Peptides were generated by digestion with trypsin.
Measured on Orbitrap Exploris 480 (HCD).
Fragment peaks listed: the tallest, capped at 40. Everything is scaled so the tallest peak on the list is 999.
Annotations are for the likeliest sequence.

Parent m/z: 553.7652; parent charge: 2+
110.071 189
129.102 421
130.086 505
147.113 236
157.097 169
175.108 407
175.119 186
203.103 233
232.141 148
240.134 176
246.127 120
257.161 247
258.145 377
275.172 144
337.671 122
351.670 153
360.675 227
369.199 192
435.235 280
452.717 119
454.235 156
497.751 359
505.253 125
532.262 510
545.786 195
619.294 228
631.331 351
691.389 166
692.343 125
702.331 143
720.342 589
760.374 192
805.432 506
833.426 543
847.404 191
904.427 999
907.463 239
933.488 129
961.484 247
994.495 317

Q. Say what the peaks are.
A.
y1+	175.119
y2+	232.141
y3+	369.199
y4+	532.262
y5+	631.331
y6+	760.374
y7+	847.404
y8+	904.427
y8++	452.717
b2+	203.103
a2+	175.108
H immonium	110.071

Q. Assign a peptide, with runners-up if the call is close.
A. TTGSEVYHGR
Match confidence: 0.99